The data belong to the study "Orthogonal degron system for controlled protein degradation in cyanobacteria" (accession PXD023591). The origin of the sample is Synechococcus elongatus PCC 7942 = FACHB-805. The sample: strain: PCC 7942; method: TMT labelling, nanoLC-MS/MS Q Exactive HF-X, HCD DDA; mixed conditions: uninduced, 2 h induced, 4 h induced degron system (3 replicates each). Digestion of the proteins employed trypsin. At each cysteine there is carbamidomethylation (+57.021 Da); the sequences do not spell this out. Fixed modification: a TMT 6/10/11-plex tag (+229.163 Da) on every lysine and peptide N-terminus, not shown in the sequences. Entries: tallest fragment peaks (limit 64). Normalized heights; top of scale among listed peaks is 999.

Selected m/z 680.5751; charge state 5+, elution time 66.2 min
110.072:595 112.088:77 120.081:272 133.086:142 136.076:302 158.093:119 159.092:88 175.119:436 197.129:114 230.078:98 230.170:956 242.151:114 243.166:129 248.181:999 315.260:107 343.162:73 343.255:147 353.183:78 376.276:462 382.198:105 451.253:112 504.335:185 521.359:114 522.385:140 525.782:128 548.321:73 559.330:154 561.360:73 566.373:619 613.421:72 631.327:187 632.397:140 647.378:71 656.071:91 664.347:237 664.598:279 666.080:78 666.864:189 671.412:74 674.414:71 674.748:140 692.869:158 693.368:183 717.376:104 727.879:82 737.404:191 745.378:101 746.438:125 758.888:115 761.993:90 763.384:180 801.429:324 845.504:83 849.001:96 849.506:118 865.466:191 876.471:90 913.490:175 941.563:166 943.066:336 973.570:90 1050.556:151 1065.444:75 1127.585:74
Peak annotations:
ion	m/z
immonium H	110.072
tag ion	230.170
int. IDN	343.162
y1	376.276
y2	504.335
b8^2	525.782
b10^2	631.327
y3	632.397
b5	717.376
b12^2	737.404
y4	746.438
b13^2	801.429
y5	845.504
b14^2	865.466
b7	913.490
y6	973.570
b8	1050.556
What it could be:
1) SQSANPVHPNVLQQIDNIQIQVNQQK (prob. 0.99)
Formula: C141[13C]8H246N42[15N]2O46 | Calculated monoisotopic mass: 3397.8472 Da | Precursor mass error: -2.4 ppm | Share of listed intensity explained: 35% | Cleavages seen: 13 of 25 | Observed mass: 3397.839 Da